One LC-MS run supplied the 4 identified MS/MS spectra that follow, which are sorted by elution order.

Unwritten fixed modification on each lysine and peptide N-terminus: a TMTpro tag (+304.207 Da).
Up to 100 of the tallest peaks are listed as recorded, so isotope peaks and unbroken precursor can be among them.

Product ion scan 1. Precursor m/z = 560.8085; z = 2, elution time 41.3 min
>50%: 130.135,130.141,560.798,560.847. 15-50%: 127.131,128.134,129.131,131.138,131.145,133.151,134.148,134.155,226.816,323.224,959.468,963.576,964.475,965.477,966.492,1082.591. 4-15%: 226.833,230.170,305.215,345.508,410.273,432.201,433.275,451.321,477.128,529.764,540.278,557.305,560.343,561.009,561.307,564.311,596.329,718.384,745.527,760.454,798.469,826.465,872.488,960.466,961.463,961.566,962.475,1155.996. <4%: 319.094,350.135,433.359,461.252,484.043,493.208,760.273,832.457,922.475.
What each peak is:
557.305  y5+
433.275  b2+ +GA
564.311  b3+ +M
718.384  b5+ +PG
540.278  y5-NH3+
305.215  intact tag
127.131  tag reporter
128.134  tag reporter
129.131  tag reporter
130.135  tag reporter
130.141  tag reporter
131.138  tag reporter
131.145  tag reporter
133.151  tag reporter
134.148  tag reporter
134.155  tag reporter
Sequence: GAMPGVER
Confidence: high, 90%
Other possibilities: nothing close
Mods: only the fixed ones; Mass error: -0.6 ppm; Matched intensity: 49%; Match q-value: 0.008; Species: Bdellovibrio bacteriovorus

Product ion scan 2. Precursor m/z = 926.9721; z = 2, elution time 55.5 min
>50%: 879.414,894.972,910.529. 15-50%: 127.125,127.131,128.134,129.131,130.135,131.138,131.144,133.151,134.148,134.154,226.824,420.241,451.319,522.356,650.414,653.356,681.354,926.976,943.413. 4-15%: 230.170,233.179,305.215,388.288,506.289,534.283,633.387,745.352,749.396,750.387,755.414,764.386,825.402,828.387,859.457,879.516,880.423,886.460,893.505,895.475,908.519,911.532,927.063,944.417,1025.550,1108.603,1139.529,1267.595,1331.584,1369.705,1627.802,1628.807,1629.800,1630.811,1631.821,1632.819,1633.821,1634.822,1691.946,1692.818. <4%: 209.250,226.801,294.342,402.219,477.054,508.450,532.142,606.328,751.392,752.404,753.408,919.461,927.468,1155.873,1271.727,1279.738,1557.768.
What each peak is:
451.319  y1+ +K
522.356  y2+ +A
650.414  y3+ +Q
910.529  y5+ +PY
1025.550  y6+ +D
420.241  b1+ +D
534.283  b2+ +N
681.354  b3+ +F
828.387  b4+ +M[Oxidation]
943.413  b5+ +D
1331.584  b8+ +PYQ
633.387  y3-NH3+
893.505  y5-NH3+
1369.705  y9-CH4SO+
764.386  b4-CH4SO+
879.414  b5-CH4SO+
1139.529  b7-CH4SO+
1267.595  b8-CH4SO+
506.289  a2+
653.356  a3+
894.972  prec-CH4SO++
926.976  prec++
305.215  intact tag
127.125  tag reporter
127.131  tag reporter
128.134  tag reporter
129.131  tag reporter
130.135  tag reporter
131.138  tag reporter
131.144  tag reporter
133.151  tag reporter
134.148  tag reporter
134.154  tag reporter
880.423  b5-CH4SO+ 13C
895.475  prec-CH4SO++ 13C
911.532  y5+ 13C
944.417  b5+ 13C
Sequence: DNFM[Oxidation]DPYQAK
Confidence: very high, 99%
Other possibilities: nothing close
Mods: oxidation on M4; Mass error: -1.4 ppm; Matched intensity: 80%; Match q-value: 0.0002; Species: Bdellovibrio bacteriovorus

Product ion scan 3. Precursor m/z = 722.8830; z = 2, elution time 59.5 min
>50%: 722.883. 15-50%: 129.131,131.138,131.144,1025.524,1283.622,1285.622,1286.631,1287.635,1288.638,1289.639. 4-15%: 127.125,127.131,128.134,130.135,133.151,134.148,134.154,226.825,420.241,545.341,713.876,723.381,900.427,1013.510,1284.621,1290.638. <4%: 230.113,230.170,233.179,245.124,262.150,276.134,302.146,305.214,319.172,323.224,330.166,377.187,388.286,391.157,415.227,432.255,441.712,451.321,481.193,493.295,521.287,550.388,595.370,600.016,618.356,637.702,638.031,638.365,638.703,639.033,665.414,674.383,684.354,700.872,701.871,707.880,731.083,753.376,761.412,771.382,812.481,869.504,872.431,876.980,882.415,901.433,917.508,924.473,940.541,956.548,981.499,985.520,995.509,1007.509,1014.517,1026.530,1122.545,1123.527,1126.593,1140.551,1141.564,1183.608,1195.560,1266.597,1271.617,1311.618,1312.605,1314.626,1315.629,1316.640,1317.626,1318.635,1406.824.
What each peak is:
262.150  y2+ +SR
319.172  y3+ +G
432.255  y4+ +L
545.341  y5+ +I
674.383  y6+ +E
761.412  y7+ +S
924.473  y8+ +Y
1025.524  y9+ +T
420.241  b1+ +D
521.287  b2+ +T
684.354  b3+ +Y
771.382  b4+ +S
900.427  b5+ +E
1013.510  b6+ +I
1126.593  b7+ +L
1183.608  b8+ +G
245.124  y2-NH3+
302.146  y3-NH3+
415.227  y4-NH3+
1007.509  y9-H2O+
753.376  b4-H2O+
882.415  b5-H2O+
995.509  b6-H2O+
493.295  a2+
872.431  a5+
985.520  a6+
713.876  prec-H2O++
722.883  prec++
330.166  internal SEI
481.193  internal TYSE
305.214  intact tag
127.125  tag reporter
127.131  tag reporter
128.134  tag reporter
129.131  tag reporter
130.135  tag reporter
131.138  tag reporter
131.144  tag reporter
133.151  tag reporter
134.148  tag reporter
134.154  tag reporter
723.381  prec++ 13C
901.433  b5+ 13C
1014.517  b6+ 13C
1026.530  y9+ 13C
Sequence: DTYSEILGSR
Confidence: very high, 99%
Other possibilities: nothing close
Mods: only the fixed ones; Mass error: -1.1 ppm; Matched intensity: 63%; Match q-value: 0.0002; Species: Bdellovibrio bacteriovorus

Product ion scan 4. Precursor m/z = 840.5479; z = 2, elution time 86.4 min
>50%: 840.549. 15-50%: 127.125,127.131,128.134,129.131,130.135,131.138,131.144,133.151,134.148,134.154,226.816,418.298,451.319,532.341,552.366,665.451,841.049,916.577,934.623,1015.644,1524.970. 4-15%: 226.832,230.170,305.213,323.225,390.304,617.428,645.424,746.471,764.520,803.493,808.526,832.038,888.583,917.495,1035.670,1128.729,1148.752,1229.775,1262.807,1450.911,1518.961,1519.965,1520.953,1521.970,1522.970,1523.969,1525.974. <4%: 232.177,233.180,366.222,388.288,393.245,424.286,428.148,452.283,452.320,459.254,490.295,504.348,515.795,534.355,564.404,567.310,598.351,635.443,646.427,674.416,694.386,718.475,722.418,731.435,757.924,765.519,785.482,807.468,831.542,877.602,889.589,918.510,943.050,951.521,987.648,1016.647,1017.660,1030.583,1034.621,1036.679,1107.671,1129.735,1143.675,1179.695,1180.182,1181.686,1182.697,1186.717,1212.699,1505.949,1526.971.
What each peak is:
451.319  y1+ +K
552.366  y2+ +T
665.451  y3+ +L
764.520  y4+ +V
877.602  y5+ +L
934.623  y6+ +G
1035.670  y7+ +T
1148.752  y8+ +L
1262.807  y9+ +N
418.298  b1+ +L
532.341  b2+ +N
645.424  b3+ +L
746.471  b4+ +T
803.493  b5+ +G
916.577  b6+ +L
1015.644  b7+ +V
1128.729  b8+ +L
1229.775  b9+ +T
534.355  y2-H2O+
785.482  b5-H2O+
390.304  a1+
504.348  a2+
617.428  a3+
718.475  a4+
888.583  a6+
987.648  a7+
831.542  prec-H2O++
832.038  prec-NH3++
840.549  prec++
305.213  intact tag
127.125  tag reporter
127.131  tag reporter
128.134  tag reporter
129.131  tag reporter
130.135  tag reporter
131.138  tag reporter
131.144  tag reporter
133.151  tag reporter
134.148  tag reporter
134.154  tag reporter
452.320  y1+ 13C
646.427  b3+ 13C
765.519  y4+ 13C
841.049  prec++ 13C
889.589  a6+ 13C
1016.647  b7+ 13C
1036.679  y7+ 13C
1129.735  b8+ 13C
Sequence: LNLTGLVLTK
Confidence: very high, 99%
Other possibilities: nothing close
Mods: only the fixed ones; Mass error: -1.8 ppm; Matched intensity: 78%; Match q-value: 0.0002; Species: Bdellovibrio bacteriovorus

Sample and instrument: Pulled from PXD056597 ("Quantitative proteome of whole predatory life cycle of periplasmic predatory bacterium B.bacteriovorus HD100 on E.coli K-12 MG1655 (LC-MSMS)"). Sample from Bdellovibrio bacteriovorus HD100. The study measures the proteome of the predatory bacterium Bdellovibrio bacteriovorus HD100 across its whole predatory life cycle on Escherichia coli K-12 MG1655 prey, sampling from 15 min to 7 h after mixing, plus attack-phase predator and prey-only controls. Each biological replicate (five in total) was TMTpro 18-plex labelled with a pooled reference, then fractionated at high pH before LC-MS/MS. Cleavage enzyme: trypsin. MS instrument: Orbitrap Fusion Lumos.